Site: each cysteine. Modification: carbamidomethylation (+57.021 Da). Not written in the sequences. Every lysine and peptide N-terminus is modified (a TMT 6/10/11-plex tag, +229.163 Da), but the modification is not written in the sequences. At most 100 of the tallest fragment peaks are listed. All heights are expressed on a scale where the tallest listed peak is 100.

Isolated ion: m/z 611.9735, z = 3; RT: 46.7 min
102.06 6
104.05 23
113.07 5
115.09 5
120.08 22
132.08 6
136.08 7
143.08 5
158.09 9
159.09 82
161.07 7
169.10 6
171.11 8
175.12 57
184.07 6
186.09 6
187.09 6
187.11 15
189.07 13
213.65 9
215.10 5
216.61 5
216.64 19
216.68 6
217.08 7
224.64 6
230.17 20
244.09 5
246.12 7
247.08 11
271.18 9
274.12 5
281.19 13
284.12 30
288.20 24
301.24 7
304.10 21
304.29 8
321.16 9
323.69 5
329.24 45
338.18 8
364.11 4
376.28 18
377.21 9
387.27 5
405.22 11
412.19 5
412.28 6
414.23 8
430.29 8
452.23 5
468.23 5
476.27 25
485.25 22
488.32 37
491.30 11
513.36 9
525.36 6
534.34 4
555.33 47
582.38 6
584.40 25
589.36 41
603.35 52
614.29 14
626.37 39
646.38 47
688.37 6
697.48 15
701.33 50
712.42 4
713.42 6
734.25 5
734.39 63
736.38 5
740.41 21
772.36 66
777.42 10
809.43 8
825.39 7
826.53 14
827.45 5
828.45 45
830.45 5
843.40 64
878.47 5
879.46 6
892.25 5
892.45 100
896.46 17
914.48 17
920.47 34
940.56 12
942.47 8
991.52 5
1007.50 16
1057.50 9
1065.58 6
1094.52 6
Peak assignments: 175.12 [y1+], 338.18 [y2+], 485.25 [y3+], 614.29 [y4+], 701.33 [y5+], 772.36 [y6+], 843.40 [y7+], 942.47 [y8+], 1057.50 [y9+], 377.21 [b1+], 476.27 [b2+], 589.36 [b3+], 646.38 [b4+], 777.42 [b5+], 892.45 [b6+], 991.52 [b7+], 158.09 [y1-NH3+], 321.16 [y2-NH3+], 468.23 [y3-NH3+], 825.39 [y7-H2O+], 412.28 [b2-CH4SO+], 525.36 [b3-CH4SO+], 582.38 [b4-CH4SO+], 713.42 [b5-CH4SO+], 828.45 [b6-CH4SO+], 304.10 [GMD internal], 102.06 [Imm-E], 104.05 [Imm-M], 120.08 [Imm-F], 136.08 [Imm-Y], 230.17 [whole tag]
Best candidate: M(+15.99)VIGMDVAASEFYR
How sure: secure, 99%
Error: -0.9 ppm | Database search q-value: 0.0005
Further peaks fit a co-eluting peptide: VPEANSSWMDTVIR (3+, m/z 611.99): 288.20 [y2+], 387.27 [y3+], 488.32 [y4+], 555.33 [b3+], 603.35 [y5+], 626.37 [b4+], 734.39 [y6+], 740.41 [b5+], 827.45 [b6+], 914.48 [b7+], 920.47 [y7+], 1007.50 [y8+]

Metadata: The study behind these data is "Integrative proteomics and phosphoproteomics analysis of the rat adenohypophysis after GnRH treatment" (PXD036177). The specimen is from Rattus norvegicus. The sample: material: adenohypophysis; multiplexed conditions: negative control and GnRH (gonadorelin) treated. Peptides were generated by digestion with trypsin. These are HCD spectra acquired on Q Exactive HF.